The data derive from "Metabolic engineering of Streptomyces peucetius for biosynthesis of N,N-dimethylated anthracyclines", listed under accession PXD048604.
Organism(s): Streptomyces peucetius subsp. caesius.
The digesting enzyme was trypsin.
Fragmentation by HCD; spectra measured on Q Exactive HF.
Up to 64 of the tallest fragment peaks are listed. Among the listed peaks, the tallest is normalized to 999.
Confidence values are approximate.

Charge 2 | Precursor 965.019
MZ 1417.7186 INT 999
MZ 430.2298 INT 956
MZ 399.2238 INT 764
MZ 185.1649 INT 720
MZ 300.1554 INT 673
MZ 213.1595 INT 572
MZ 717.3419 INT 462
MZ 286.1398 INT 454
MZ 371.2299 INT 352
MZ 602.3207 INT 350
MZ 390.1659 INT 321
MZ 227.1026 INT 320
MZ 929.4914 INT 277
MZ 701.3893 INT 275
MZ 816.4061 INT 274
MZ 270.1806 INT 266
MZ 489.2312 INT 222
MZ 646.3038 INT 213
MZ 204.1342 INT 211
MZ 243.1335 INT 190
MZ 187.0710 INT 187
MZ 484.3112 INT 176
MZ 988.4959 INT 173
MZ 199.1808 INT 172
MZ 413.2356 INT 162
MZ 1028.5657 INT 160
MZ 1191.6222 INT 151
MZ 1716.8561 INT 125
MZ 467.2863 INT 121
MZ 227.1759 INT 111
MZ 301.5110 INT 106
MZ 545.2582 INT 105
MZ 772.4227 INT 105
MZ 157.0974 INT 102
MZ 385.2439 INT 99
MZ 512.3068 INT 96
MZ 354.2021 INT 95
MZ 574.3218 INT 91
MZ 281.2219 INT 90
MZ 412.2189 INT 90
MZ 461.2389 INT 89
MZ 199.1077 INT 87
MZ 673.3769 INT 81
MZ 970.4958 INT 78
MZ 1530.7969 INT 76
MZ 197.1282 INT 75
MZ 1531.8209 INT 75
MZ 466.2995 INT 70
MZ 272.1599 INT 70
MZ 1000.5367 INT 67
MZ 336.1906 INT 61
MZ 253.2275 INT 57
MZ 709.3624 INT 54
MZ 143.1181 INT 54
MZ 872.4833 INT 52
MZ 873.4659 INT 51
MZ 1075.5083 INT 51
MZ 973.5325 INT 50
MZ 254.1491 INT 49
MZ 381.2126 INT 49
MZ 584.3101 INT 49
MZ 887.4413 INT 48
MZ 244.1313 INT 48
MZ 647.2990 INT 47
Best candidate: IVGELPEYVLVATDPEGK [confident]
Mods: none
Share of listed intensity explained: 82%
Backbone bonds with an ion: 13 of 17
Precursor neutral mass: 1928.023 Da
Order taken from the database: I1-V2, P6-E7, P15-E16, G17-K18
Peak annotations: 1417.72 -> y13, 430.23 -> y4, 399.22 -> b4, 185.16 -> a2, 300.16 -> internal GEL, 213.16 -> b2, 717.34 -> y7, 286.14 -> internal VGE, 371.23 -> a4, 602.32 -> internal PEYVL, 390.17 -> internal PEY, 227.10 -> internal PE, 929.49 -> y9, 701.39 -> internal PEYVLV, 816.41 -> y8, 270.18 -> b3, 489.23 -> internal PEYV, 646.30 -> y6, 204.13 -> y2, 243.13 -> internal EL, 187.07 -> internal GE, 484.31 -> a5, 1028.57 -> y10, 1191.62 -> y11, 1716.86 -> y16, 545.26 -> y5, 157.10 -> internal VG, 385.24 -> internal LVAT, 512.31 -> b5, 412.22 -> y4-H2O, 199.11 -> internal PE-CO, 1530.80 -> y14, 272.16 -> internal VAT, 1000.54 -> b9, 709.36 -> y13++, 254.15 -> internal VAT-H2O, 381.21 -> b4-H2O